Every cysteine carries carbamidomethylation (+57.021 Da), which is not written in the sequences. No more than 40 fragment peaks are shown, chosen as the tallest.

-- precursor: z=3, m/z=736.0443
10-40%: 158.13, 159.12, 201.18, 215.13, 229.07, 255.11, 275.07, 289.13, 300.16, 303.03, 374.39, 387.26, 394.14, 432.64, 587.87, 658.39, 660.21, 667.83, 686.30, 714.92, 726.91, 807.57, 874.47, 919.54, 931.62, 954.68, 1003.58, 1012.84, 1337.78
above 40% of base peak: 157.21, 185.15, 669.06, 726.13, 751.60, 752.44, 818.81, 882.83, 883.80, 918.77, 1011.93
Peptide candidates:
1. ALDAAEWIGPHDDEKLGLQK: good
Error: +2.0 ppm
Bond coverage: 8 of 19
Stretches of unproven order: A1-L2, W7-I8, G9-E14, K15-L18, Q19-K20
Peak assignments:
a2	157.21
imm W	159.12
b2	185.15
y2	275.07
b3	300.16
y12++	669.06
y6	686.30
y14++	818.81
y15++	882.83
y16++	918.77
y18++	1011.93

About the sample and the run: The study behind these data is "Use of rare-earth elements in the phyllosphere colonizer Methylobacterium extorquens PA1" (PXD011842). The sample was obtained from Methylorubrum extorquens PA1. Proteolysis was carried out with trypsin. Instrument: Orbitrap Fusion, HCD. Expect fragment mass errors of up to 0.5 m/z.